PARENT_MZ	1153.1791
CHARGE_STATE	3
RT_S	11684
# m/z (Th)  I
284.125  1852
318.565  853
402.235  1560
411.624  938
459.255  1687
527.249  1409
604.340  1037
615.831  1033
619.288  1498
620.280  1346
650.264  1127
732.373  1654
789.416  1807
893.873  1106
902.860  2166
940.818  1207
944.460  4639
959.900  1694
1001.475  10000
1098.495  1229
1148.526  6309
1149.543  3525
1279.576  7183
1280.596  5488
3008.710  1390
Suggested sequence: LFPNSLDQTDMHGDSEYNIMFGPDIC[Carbamidomethyl]GPGTK as its M+1 isotope
Confidence: 40%
Lower-ranked matches: LFPN[Deamidated]SLDQTDMHGDSEYNIMFGPDIC[Carbamidomethyl]GPGTK (20%); LFPNSLDQTDMHGDSEYN[Deamidated]IMFGPDIC[Carbamidomethyl]GPGTK (20%); LFPNSLDQ[Deamidated]TDMHGDSEYNIMFGPDIC[Carbamidomethyl]GPGTK (10%)
Protein: Calreticulin (CALR, P27797)
Protein positions: 112-142
Taxon: Homo sapiens
Ion assignments under the best match:
ion	m/z
y4	402.24
y5	459.26
y6	619.29
y7	732.37
y9	944.46
y10	1001.48
y11	1148.53
y12	1279.58
int(PNSLD)	527.25

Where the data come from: Sample source (organism): Homo sapiens. Sample details: material: colon mucosa biopsy; clinical group: rheumatoid arthritis, gastrointestinal healthy; method: label-free LC-MS/MS, Q Exactive Plus, positive DDA. For digestion, trypsin was used. For these spectra the fragmentation method was HCD.